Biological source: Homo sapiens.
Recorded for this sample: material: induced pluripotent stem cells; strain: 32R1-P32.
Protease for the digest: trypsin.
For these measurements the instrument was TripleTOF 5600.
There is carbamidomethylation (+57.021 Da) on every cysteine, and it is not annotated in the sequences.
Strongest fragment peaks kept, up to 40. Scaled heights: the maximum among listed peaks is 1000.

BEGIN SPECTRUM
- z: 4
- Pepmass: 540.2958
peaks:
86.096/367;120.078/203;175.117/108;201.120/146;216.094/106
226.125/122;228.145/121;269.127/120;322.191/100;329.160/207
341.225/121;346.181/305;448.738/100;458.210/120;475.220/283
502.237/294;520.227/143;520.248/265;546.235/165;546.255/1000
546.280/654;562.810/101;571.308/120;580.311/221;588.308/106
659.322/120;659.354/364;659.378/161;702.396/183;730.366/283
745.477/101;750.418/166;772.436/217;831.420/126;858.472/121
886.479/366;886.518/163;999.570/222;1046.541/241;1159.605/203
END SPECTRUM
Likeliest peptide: ERFSPLTTNLINLLAENGR (0.99)
Modified residues: none
Calculated monoisotopic mass: 2157.1542 Da
Share of listed intensity explained: 63%
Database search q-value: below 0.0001
Protein: ATP synthase peripheral stalk subunit OSCP, mitochondrial (ATP5PO, P48047)
Position in protein: 99-117
Taxon: Homo sapiens
Observed mass: 2157.154 Da
Fragment assignments:
- 175.117: y1
- 346.181: y3
- 475.220: y4
- 546.255: y5
- 659.354: y6
- 772.436: y7
- 886.479: y8
- 999.570: y9
- 520.248: b4
- 831.420: b7
- 1046.541: b9
- 1159.605: b10
- 580.311: b10^2
- 750.418: b13^2
- 329.160: y3-NH3
- 269.127: b2-NH3
- 502.237: b4-H2O
- 571.308: b10-H2O^2
- 86.096: imm. L/I
- 120.078: imm. F